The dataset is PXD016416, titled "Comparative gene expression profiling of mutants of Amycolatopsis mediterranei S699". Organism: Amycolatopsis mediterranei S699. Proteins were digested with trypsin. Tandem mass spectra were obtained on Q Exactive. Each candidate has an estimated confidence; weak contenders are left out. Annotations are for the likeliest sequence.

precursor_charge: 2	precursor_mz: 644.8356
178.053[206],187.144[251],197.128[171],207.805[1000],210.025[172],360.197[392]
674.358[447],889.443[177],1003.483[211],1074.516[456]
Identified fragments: a2 at 187.14, b2-H2O at 197.13, y4 at 360.20, y7 at 674.36, y9 at 889.44, y10 at 1003.48, y11 at 1074.52
Ranking:
#1 ITANNTNSIGGAR | 90%
Modifications: none
Molecular formula: C51H89N19O20
Monoisotopic mass: 1287.6531 Da
Precursor mass error: +2.7 ppm
Backbone bonds with an ion: 5 of 12
From protein: Branched-chain amino acid ABC transporter permease (RAM_31490, A0A9R0UBI4)
Position in protein: 160-172
Order not fixed by the main ion series: I1-T2, N5-T6, N7-I9, G10-R13